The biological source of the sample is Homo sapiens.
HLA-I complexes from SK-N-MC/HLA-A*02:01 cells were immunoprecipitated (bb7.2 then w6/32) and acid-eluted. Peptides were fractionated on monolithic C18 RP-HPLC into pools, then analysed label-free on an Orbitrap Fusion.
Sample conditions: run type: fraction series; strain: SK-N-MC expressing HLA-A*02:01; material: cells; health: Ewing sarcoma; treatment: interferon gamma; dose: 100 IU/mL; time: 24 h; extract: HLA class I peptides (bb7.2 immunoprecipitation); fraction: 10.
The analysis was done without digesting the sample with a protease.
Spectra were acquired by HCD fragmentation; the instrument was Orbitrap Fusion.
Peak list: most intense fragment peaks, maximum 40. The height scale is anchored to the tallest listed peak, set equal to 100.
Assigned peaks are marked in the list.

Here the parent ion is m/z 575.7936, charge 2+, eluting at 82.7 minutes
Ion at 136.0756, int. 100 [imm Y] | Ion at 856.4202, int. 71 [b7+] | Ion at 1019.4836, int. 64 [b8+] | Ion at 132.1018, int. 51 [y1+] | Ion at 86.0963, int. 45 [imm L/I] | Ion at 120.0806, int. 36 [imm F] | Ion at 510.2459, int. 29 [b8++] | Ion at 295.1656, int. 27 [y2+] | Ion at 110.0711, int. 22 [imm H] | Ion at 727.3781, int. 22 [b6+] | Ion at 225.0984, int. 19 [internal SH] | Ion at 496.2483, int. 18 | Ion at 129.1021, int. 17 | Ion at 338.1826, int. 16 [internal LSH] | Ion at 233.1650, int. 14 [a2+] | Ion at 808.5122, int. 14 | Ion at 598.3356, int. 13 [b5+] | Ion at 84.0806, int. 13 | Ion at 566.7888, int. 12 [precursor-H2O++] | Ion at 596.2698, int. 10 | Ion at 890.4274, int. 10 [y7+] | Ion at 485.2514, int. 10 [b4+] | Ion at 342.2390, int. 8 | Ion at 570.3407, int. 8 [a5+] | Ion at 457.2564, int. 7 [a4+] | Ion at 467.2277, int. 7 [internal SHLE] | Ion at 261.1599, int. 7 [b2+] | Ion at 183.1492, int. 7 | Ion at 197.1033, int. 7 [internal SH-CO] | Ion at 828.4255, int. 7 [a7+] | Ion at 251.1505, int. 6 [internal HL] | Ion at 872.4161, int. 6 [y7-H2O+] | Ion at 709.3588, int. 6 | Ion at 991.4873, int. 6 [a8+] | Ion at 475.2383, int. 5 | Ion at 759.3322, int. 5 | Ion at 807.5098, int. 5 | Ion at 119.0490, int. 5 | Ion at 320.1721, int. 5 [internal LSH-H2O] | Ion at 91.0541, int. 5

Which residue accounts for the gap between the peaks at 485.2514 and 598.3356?
Observed 113.0842, residue mass 113.0841, matched to leucine or isoleucine (L/I).

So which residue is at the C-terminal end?
Leucine or isoleucine, L/I.

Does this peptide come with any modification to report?
None to report.

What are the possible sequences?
{"FLSHLEEYL": "almost certain"}

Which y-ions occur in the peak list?
y1, y2 and y7.

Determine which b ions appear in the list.
b2, b4, b5, b6, b7 and b8.